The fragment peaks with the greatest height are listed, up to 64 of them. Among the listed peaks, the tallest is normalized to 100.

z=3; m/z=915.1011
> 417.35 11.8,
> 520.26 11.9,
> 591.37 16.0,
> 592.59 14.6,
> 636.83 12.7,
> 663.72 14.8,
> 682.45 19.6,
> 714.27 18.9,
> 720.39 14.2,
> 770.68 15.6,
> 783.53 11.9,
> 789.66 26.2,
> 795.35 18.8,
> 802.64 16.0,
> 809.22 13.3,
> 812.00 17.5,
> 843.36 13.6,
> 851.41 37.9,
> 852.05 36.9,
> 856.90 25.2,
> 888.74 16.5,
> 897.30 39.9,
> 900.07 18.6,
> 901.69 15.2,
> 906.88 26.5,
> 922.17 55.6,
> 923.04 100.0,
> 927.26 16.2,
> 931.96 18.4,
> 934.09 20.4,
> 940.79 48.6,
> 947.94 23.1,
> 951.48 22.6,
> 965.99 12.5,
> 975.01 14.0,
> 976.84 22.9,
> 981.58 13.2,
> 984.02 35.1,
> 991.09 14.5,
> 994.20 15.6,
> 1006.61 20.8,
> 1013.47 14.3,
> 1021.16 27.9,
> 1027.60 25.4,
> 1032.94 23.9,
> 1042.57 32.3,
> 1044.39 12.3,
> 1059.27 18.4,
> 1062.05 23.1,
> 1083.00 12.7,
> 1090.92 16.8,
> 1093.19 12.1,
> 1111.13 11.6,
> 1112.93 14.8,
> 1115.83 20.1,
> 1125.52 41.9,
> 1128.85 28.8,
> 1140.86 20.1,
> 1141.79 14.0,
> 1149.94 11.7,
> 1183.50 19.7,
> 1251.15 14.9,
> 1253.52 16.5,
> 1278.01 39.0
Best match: (ac)-M(ox)MSDASDMLAAALEQMDGIIAGSK(tmt)
Reliability: 35%
Lower-ranked matches: (ac)-MM(ox)SDASDMLAAALEQMDGIIAGSK(tmt) - 25%; (ac)-MMSDASDM(ox)LAAALEQMDGIIAGSK(tmt) - 25%
The doubt is over which residue is modified.
Organism: Homo sapiens
What each peak is (best match): 520.26 [y3], 591.37 [y4], 975.01 [y17^2+], 1111.13 [y20^2+], 1278.01 [y23^2+], 927.26 [b8], 1253.52 [b12]

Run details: Source organism: Homo sapiens. The sample: fraction: 17. Digestion enzyme: trypsin. For these measurements the instrument was Orbitrap Fusion Lumos and fragmentation was done by CID. The fragment scans are low resolution (about ±0.5 m/z).